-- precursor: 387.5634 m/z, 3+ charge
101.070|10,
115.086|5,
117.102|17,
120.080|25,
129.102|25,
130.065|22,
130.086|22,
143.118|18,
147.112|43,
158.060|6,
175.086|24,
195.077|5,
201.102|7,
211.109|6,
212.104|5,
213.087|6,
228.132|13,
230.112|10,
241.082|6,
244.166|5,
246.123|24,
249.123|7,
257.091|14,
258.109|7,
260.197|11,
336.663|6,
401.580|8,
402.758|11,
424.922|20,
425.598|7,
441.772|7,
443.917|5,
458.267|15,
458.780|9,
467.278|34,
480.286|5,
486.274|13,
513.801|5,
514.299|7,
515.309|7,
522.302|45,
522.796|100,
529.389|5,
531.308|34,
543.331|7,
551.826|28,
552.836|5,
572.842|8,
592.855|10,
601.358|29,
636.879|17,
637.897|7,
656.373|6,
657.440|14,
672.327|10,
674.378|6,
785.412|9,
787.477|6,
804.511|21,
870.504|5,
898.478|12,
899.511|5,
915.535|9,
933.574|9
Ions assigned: 101.070 is imm(Q), 120.080 is imm(F), 129.102 is y1-H2O, 130.086 is y1-NH3, 147.112 is y1, 211.109 is b2-NH3, 228.132 is b2, 230.112 is internal QE-CO, 258.109 is internal QE, 260.197 is y2, 402.758 is y6^2, 467.278 is y7^2, 522.302 is y8-H2O^2, 522.796 is y8-NH3^2, 531.308 is y8^2, 657.440 is y5, 787.477 is y6-NH3, 804.511 is y6, 915.535 is y7-H2O
Best candidate: VQEFQRLLK - 99%
Modifications: none; Error: -2.6 ppm; Bond coverage: 6 of 8; From protein: RalA-binding protein 1 (RALBP1, Q15311); Measured neutral mass: 1159.668 Da; Stretches of unproven order: Q5-L7

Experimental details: Organism(s): Homo sapiens. The peptides come from proteins digested with trypsin. Fragmentation used: HCD.